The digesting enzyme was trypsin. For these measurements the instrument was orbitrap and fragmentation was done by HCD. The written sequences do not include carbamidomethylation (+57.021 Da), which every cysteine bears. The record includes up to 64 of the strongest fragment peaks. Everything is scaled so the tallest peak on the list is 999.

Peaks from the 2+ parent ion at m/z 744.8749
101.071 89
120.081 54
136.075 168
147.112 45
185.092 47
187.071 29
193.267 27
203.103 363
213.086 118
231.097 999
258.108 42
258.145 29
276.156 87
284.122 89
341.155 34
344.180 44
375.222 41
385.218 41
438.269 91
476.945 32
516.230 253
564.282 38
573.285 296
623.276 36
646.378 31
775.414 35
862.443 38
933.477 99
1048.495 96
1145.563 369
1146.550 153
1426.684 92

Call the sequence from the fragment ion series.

Precursor m/z 744.8749, charge 2+, neutral mass 1487.735 Da.

y ladder from the C-terminus, baseline water + proton = 19.018:
y1 147.112: +128.094 = K
y2 276.156: +129.044 = E
y3 375.222: +99.066 = V
y(n) 646.378: +271.156 = a gap (residues unknown)
y(n) 775.414: +129.036 = E
y(n) 862.443: +87.029 = S
y(n) 933.477: +71.034 = A
y(n) 1048.495: +115.018 = D
y(n) 1145.563: +97.068 = P
Final y -> MH+: 343.18 = a gap (residues unknown)

The b-ion series, read from the N-terminus, with a start of 1.007 (one proton):
b2 231.097: +230.090 = possibly E + T, or M + V (order not shown)
b3 344.180: +113.083 = L/I

What the steps support is <230.090>LPDASE<271.156>VEK; they leave the rest open. L = Leu or Ile.

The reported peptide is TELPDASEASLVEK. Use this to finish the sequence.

- TE: calculated 230.090, observed 230.090
- ASL: calculated 271.153, observed 271.156
Total: 1487.736 Da calculated, 1487.735 Da from the precursor.

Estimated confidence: 99%
Annotated peaks: y1 (147.112); internal-DA (187.071); a2 (203.103); b2-H2O (213.086); b2 (231.097); y2-H2O (258.145); y2 (276.156); internal-PDA (284.122); b3 (344.180); y3 (375.222); y11-H2O²⁺ (564.282); y11²⁺ (573.285); y6 (646.378); y7 (775.414); y8 (862.443); y9 (933.477); y10 (1048.495); y11 (1145.563)